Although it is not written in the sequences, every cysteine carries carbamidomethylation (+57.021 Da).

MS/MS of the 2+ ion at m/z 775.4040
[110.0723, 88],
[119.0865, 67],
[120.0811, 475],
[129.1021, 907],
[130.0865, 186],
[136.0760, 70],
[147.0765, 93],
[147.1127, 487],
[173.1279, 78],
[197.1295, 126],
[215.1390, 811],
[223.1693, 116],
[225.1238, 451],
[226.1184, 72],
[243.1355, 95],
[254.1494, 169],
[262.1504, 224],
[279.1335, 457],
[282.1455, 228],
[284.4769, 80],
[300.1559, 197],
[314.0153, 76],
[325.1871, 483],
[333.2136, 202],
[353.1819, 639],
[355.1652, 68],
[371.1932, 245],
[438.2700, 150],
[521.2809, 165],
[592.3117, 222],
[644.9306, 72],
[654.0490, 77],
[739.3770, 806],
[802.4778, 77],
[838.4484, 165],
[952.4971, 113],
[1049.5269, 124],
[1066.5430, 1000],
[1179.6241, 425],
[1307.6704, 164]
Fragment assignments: 147.1127: y1 +K, 333.2136: y3 +SV, 521.2809: y5 +GM, 592.3117: y6 +A, 739.3770: y7 +F, 838.4484: y8 +V, 952.4971: y9 +N, 1066.5430: y10 +N, 1179.6241: y11 +I, 1307.6704: y13 +GA, 243.1355: b2 +EL, 300.1559: b3 +G, 371.1932: b4 +A, 129.1021: y1-H2O, 130.0865: y1-NH3, 1049.5269: y10-NH3, 225.1238: b2-H2O, 282.1455: b3-H2O, 353.1819: b4-H2O, 215.1390: a2, 120.0811: immonium F
Sequences that fit: {"ELGAINNVFAGMSVK": "99%"}
Modifications: none; Elemental formula: C68H112N18O21S; Monoisotopic mass: 1548.7970 Da; Protein's organism: Nitrososphaera viennensis; Neutral mass: 1548.793 Da; Order taken from the database: E1-L2, G11-M12, S13-V14

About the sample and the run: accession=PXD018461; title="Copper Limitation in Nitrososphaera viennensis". The biological source of the sample is Nitrososphaera viennensis EN76. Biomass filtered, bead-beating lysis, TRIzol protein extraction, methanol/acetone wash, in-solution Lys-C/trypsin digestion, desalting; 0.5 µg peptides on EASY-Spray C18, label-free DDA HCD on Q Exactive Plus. Sample details: strain: EN76; material: cells; treatment: copper limitation (TETA chelator); time: 13 days; extract: TRIzol protein extract. Proteolysis: trypsin. These spectra were measured on Q Exactive Plus. Fragment m/z values are singly charged equivalents where a charge could be assigned, and as recorded otherwise.